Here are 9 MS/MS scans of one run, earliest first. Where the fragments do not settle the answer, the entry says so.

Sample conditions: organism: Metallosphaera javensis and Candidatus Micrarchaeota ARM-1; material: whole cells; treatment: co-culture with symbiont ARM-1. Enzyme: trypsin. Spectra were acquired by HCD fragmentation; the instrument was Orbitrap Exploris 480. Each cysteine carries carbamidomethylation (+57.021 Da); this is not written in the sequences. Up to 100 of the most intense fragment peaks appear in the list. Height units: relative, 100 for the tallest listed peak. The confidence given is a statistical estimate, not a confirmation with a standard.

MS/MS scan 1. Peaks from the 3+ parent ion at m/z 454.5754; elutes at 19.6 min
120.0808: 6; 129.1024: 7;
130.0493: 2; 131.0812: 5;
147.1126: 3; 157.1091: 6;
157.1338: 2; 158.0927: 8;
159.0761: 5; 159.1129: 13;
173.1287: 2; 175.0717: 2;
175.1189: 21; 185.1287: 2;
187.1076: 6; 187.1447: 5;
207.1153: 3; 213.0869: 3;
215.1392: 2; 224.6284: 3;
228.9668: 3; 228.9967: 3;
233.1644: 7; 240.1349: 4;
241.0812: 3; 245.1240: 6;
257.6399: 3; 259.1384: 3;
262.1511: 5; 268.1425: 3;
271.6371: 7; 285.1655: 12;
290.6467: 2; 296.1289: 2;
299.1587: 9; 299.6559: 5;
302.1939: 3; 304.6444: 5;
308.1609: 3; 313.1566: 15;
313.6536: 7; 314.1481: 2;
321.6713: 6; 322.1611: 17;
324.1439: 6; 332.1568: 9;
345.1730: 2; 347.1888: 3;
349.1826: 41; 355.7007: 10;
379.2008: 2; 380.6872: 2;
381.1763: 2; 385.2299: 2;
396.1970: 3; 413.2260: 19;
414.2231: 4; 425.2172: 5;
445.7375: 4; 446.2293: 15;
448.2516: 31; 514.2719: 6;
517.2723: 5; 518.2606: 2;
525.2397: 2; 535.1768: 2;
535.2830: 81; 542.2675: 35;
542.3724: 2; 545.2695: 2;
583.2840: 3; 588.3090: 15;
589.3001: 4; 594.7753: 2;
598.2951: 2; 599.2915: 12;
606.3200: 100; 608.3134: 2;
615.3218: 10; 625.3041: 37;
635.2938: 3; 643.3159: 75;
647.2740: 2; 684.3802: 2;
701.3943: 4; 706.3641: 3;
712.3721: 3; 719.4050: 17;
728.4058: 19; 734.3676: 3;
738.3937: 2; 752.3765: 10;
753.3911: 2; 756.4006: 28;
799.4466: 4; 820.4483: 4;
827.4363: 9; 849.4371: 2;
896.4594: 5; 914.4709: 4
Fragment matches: nothing assigned
Proposed peptides: unknown

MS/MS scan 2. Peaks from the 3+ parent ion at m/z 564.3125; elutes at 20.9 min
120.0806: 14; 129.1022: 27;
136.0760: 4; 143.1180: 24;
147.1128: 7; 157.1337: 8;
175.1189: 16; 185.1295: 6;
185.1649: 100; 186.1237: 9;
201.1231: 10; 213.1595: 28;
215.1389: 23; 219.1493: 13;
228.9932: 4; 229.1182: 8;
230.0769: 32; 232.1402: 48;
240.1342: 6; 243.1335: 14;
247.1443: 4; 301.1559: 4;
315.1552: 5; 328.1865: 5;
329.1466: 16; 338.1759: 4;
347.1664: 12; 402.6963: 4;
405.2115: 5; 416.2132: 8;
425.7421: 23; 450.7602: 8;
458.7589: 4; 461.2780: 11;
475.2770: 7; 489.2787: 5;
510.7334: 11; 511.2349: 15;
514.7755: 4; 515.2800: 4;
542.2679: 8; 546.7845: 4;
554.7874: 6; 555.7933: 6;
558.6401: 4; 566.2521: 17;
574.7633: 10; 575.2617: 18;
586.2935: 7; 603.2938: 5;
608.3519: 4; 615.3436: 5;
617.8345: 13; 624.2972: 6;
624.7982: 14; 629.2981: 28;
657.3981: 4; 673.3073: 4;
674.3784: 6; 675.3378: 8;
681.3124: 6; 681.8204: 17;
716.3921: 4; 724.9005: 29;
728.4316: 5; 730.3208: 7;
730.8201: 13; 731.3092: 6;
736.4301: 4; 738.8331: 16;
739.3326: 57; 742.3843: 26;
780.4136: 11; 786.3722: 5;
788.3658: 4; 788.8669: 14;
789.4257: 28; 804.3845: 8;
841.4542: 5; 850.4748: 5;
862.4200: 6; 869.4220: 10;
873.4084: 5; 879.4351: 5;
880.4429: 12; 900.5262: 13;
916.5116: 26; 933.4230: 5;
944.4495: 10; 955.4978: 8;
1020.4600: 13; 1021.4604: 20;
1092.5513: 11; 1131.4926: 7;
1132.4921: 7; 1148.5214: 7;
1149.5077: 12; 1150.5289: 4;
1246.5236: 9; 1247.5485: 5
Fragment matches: nothing assigned
Proposed peptides: unassigned

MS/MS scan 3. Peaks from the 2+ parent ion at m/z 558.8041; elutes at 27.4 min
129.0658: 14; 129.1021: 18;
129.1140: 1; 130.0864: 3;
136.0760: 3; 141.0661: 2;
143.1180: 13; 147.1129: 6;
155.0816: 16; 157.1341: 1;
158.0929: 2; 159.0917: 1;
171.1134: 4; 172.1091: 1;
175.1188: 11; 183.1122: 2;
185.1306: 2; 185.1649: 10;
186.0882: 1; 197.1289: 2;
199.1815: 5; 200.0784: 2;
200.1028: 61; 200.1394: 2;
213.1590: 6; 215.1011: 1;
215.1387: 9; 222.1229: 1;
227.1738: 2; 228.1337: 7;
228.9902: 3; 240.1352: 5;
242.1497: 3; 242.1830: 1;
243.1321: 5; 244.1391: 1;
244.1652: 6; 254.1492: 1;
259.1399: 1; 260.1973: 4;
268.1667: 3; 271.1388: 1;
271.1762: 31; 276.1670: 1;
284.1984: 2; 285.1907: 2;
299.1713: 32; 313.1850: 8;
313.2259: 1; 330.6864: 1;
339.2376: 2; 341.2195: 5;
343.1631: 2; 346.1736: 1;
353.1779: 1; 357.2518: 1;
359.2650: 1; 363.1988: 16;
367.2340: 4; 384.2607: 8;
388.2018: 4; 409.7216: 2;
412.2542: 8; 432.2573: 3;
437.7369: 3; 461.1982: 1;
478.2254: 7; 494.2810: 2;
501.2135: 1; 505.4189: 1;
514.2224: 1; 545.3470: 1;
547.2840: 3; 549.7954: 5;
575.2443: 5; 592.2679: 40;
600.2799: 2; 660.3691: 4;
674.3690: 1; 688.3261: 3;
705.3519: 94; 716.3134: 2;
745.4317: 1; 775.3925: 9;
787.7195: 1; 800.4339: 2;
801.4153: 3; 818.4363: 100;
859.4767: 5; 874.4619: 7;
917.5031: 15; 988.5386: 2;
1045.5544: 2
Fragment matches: nothing assigned
Proposed peptides: not identified

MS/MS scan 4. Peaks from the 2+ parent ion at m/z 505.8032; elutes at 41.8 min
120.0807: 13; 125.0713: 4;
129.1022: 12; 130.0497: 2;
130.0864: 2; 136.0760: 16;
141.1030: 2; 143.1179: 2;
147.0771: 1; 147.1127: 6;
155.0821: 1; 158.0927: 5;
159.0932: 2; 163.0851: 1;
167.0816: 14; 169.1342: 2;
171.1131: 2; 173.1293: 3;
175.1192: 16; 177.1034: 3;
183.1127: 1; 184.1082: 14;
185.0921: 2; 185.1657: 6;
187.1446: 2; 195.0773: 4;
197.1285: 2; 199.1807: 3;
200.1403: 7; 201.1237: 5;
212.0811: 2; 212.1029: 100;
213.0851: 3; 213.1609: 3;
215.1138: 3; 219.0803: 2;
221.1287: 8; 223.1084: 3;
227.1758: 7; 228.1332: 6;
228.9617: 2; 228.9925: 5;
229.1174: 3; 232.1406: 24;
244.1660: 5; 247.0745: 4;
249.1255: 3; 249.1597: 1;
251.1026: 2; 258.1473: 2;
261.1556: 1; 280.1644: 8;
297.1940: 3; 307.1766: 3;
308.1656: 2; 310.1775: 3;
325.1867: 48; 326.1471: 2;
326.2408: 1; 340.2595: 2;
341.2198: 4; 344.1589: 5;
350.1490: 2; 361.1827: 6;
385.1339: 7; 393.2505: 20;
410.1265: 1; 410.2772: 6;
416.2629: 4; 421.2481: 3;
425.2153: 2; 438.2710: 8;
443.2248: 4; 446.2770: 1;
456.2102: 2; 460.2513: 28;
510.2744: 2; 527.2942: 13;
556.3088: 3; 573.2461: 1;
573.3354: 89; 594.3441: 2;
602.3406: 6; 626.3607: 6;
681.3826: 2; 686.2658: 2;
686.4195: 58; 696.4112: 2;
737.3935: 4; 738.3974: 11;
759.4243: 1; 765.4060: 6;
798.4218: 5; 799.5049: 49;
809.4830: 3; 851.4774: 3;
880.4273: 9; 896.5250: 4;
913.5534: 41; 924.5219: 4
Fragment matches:
y1+ +R 175.1192
y2+ +G 232.1406
y3+ +E 361.1827
y4+ +V 460.2513
y5+ +I 573.3354
y6+ +I 686.4195
y7+ +L 799.5049
y8+ +N 913.5534
b2+ +PN 212.1029
b3+ +L 325.1867
b4+ +I 438.2710
y1-NH3+ 158.0927
y2-NH3+ 215.1138
y3-NH3+ 344.1589
y4-NH3+ 443.2248
y5-NH3+ 556.3088
y8-NH3+ 896.5250
b2-NH3+ 195.0773
b3-H2O+ 307.1766
b4-NH3+ 421.2481
a2+ 184.1082
a3+ 297.1940
a4+ 410.2772
internal IV-CO 185.1657
internal LI-CO 199.1807
internal NL-CO 200.1403
internal VE-CO 201.1237
internal IV 213.1609
internal LI 227.1758
internal NL 228.1332
internal VE 229.1174
internal IIV 326.2408
internal LII 340.2595
internal NLI 341.2198
Proposed peptides:
- PNLIIVEGR	almost certain, 99%

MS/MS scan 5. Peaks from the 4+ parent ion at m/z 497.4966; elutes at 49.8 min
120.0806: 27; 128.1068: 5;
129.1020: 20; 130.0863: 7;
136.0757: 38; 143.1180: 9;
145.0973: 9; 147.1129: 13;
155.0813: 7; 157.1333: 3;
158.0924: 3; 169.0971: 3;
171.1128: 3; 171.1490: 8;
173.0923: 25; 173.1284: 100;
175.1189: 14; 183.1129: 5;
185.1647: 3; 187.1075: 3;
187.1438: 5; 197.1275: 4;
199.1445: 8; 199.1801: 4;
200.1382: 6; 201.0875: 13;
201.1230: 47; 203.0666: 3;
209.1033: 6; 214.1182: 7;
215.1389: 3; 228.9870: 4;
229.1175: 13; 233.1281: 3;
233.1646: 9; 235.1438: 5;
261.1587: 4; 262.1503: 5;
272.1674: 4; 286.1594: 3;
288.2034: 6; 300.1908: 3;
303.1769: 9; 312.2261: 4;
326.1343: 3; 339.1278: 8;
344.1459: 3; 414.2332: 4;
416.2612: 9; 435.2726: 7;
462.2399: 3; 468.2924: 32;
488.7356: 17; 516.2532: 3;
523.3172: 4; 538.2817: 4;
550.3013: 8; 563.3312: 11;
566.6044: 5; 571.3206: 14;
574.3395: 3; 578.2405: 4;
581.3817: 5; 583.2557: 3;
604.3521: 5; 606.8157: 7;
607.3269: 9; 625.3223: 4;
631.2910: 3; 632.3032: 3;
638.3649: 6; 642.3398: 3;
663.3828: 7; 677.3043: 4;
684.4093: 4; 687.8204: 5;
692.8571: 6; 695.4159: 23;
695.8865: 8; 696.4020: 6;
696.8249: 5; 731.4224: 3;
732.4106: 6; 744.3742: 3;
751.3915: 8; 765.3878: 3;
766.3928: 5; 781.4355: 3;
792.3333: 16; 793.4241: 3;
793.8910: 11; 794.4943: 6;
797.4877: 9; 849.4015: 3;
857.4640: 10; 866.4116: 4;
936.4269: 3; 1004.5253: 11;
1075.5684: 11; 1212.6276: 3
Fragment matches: nothing assigned
Proposed peptides: unassigned

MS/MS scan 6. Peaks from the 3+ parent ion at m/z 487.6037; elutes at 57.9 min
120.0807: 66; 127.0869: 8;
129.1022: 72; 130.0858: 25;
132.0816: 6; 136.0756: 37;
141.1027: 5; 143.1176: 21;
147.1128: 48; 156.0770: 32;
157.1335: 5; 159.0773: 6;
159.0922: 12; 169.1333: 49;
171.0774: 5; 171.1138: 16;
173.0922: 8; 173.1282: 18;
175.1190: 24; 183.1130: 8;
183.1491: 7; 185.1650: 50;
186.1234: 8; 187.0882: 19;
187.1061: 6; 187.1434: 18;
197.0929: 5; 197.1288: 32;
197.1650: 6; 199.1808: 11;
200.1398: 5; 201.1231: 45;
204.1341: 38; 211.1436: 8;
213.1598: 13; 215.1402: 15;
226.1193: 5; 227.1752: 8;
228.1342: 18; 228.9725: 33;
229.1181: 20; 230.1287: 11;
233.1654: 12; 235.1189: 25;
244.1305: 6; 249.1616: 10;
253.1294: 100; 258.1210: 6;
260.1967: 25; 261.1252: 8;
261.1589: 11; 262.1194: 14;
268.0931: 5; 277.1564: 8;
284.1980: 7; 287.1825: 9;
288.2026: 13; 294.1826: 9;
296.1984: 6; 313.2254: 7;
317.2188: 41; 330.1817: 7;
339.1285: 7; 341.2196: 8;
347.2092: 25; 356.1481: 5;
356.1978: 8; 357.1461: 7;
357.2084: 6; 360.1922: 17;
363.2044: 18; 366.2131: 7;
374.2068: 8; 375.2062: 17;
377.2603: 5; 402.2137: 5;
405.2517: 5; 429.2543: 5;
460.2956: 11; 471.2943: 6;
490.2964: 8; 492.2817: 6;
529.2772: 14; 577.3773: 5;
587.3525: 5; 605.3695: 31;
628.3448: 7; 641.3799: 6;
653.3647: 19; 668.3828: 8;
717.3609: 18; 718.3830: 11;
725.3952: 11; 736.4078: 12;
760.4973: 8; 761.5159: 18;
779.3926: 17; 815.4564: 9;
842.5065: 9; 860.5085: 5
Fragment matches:
y1+ +H 156.0770
y2+ +P 253.1294
y3+ +L 366.2131
y4+ +Y 529.2772
y5+ +V 628.3448
y6+ +P 725.3952
y6++ 363.2044
b3+ +KYI 405.2517
b4+ +S 492.2817
b5+ +L 605.3695
b6+ +M 736.4078
b11++ 653.3647
y2-H2O+ 235.1189
b5-H2O+ 587.3525
b5-H2O++ 294.1826
b6-NH3++ 360.1922
b7-H2O+ 815.4564
internal YLP 374.2068
imm(Y) 136.0756
Proposed peptides:
- KYISLMPVYLPH	almost certain, 99%

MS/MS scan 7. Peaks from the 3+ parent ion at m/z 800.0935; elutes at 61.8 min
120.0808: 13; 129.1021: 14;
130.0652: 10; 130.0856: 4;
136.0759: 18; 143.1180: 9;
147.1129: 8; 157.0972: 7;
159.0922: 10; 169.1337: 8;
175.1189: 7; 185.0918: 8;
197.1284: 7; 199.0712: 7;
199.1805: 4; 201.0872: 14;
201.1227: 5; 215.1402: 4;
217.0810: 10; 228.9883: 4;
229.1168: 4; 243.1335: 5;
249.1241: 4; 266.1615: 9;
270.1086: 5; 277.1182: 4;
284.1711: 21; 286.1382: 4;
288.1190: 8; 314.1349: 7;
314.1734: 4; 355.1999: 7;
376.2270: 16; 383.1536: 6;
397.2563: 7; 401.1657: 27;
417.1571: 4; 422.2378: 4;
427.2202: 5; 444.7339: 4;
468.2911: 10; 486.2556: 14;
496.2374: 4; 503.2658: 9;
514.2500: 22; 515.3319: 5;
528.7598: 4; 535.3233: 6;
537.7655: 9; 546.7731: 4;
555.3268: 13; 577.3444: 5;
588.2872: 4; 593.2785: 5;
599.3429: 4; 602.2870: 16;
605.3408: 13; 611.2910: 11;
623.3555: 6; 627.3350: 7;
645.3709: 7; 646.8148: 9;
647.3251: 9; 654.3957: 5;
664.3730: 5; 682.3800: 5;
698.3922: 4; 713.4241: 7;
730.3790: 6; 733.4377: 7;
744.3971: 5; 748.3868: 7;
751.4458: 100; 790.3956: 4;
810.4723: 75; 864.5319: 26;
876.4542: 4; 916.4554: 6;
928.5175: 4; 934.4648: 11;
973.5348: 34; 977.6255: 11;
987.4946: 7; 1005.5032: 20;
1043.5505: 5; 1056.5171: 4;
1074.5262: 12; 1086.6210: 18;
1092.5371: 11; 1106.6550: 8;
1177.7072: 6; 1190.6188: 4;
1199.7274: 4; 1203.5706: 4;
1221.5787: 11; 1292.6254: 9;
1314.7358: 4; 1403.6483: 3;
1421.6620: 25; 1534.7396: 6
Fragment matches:
y1+ +K 147.1129
y2+ +H 284.1711
y3+ +L 397.2563
y4+ +A 468.2911
y5+ +S 555.3268
y6+ +V 654.3957
y7+ +P 751.4458
y7++ 376.2270
y8+ +I 864.5319
y9+ +I 977.6255
y10+ +E 1106.6550
y11+ +A 1177.7072
b2+ +EF 277.1182
b6+ 748.3868
b7+ +W 934.4648
b8+ +A 1005.5032
b9+ +S 1092.5371
b9++ 546.7731
b10+ +E 1221.5787
b10++ 611.2910
b11+ +A 1292.6254
b11++ 646.8148
b12+ +E 1421.6620
b13+ +I 1534.7396
y1-H2O+ 129.1021
y1-NH3+ 130.0856
y2-H2O+ 266.1615
y7-H2O+ 733.4377
b6-H2O+ 730.3790
b7-H2O+ 916.4554
b8-H2O+ 987.4946
b9-H2O+ 1074.5262
b9-H2O++ 537.7655
b10-H2O+ 1203.5706
b10-H2O++ 602.2870
b12-H2O+ 1403.6483
a2+ 249.1241
internal PV-CO 169.1337
internal PV 197.1284
internal DT-H2O 199.0712
internal EA 201.0872
internal EI-CO 215.1402
internal DT 217.0810
internal EI 243.1335
internal ASE-H2O 270.1086
internal ASE 288.1190
internal AEI 314.1734
internal PVSA 355.1999
internal PVSALH 605.3408
imm(F) 120.0808
imm(W) 159.0922
Proposed peptides:
- EFIK[Methyl]DTWASEAEIIPVSALHK	about even, 50%
- EFIKD[Methyl]TWASEAEIIPVSALHK	less likely, 35%
- other	less likely, 15%
Too few site-determining ions to place the modification firmly.

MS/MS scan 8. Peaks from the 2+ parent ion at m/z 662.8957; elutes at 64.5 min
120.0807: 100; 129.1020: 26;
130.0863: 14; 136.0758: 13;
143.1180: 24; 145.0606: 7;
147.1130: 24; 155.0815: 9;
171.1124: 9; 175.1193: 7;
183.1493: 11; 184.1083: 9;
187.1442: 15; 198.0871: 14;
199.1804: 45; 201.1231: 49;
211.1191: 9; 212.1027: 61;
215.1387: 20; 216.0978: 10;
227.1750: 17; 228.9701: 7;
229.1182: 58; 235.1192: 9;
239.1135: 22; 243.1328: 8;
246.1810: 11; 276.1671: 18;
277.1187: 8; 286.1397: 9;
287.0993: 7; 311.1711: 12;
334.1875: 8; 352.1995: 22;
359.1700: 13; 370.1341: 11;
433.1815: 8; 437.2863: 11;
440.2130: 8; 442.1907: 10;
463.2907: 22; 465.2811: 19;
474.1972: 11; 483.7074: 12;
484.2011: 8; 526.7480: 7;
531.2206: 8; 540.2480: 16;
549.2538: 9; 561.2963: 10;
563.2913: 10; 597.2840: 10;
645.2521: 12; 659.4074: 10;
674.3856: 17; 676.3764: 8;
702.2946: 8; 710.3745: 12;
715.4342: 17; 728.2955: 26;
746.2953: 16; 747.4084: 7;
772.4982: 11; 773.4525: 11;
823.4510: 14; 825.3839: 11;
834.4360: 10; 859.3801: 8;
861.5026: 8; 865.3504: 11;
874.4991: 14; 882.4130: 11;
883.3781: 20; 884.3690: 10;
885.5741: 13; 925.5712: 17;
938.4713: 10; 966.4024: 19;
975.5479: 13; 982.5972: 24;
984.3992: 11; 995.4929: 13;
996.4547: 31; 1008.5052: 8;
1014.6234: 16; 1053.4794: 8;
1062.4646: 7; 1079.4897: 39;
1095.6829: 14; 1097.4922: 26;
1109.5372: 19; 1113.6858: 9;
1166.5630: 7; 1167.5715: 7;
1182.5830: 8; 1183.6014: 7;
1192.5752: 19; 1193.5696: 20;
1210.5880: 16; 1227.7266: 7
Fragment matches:
y1+ +K 147.1130
y2+ +V 246.1810
y6+ 659.4074
y7+ +I 772.4982
y8+ +L 885.5741
y9+ +E 1014.6234
y10+ +V 1113.6858
y11+ +N 1227.7266
b2+ +PN 212.1027
b3+ +V 311.1711
b4+ +E 440.2130
y1-H2O+ 129.1020
y1-NH3+ 130.0863
y10-H2O+ 1095.6829
a2+ 184.1083
Proposed peptides:
- PNVELILNSVVK	highly likely, 90%

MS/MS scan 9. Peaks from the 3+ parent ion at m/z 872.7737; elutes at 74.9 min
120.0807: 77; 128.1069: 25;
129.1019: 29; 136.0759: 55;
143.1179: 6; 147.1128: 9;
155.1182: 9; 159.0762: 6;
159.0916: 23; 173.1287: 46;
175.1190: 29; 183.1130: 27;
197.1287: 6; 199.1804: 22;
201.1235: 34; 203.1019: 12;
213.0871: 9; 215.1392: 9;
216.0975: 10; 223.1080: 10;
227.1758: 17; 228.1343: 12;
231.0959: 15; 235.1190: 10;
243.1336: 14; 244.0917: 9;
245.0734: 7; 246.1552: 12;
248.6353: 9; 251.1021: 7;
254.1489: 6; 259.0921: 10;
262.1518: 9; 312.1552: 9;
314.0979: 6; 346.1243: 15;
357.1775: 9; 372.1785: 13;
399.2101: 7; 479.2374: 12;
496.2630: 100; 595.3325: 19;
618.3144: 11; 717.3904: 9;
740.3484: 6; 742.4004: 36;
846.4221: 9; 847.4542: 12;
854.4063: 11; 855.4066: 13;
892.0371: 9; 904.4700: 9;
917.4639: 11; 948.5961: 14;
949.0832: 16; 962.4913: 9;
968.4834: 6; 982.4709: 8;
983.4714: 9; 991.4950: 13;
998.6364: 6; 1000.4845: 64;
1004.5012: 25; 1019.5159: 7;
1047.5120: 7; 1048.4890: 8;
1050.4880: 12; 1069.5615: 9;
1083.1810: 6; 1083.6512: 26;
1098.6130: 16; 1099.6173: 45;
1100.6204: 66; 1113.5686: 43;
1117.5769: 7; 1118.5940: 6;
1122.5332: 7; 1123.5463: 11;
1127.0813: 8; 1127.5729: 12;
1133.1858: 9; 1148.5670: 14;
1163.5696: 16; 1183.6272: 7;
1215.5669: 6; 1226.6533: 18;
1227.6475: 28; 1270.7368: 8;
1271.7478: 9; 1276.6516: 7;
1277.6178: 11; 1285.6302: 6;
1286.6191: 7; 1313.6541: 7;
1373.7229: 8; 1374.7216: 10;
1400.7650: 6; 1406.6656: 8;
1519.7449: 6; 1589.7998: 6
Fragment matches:
y1+ +R 175.1190
y5+ 618.3144
y6+ +V 717.3904
y7+ +E 846.4221
y8+ +A 917.4639
y9+ +S 1004.5012
y10+ +L 1117.5769
y18++ 1069.5615
y19++ +D 1127.0813
y20++ +I 1183.6272
b2+ +YS 251.1021
b11+ 1313.6541
y11-H2O+ 1285.6302
y11-NH3+ 1286.6191
b17-NH3++ 991.4950
b20-NH3++ 1148.5670
a2+ 223.1080
internal QVE 357.1775
imm(F) 120.0807
imm(Y) 136.0759
imm(W) 159.0916
Proposed peptides:
- YSIDTGVR[Methyl]PFYWLSAEVSQVER	about even, 50%
- YSID[Methyl]TGVRPFYWLSAEVSQVER	less likely, 20%
- other	less likely, 30%
Too few site-determining ions to place the modification firmly.